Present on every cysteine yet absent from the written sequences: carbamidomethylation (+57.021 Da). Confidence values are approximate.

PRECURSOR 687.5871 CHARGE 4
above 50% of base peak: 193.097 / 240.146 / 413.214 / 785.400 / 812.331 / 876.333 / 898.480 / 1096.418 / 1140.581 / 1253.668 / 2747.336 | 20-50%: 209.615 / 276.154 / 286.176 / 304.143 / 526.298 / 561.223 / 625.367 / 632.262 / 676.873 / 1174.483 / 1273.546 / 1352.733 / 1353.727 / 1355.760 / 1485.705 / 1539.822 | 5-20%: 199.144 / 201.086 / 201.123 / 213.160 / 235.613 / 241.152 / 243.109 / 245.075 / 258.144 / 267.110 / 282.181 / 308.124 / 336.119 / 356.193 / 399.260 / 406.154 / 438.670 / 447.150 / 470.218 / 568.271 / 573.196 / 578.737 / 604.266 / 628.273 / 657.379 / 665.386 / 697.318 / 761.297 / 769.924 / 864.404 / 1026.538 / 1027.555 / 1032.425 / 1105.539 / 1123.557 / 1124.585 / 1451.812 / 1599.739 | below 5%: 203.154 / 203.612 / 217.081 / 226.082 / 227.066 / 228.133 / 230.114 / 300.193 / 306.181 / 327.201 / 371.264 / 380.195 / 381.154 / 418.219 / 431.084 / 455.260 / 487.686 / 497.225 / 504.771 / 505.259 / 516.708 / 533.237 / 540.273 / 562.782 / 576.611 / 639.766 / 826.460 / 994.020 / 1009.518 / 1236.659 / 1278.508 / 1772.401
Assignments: none
Best hit: unassigned
Observed mass: 2746.319 Da

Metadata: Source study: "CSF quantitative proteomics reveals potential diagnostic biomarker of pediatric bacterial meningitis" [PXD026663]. Sample origin: Homo sapiens. Sample conditions: material: cerebrospinal fluid. The proteins underwent trypsin digestion. Spectrometer: Q Exactive. Charge deconvolution was applied to those fragments whose charge was readable.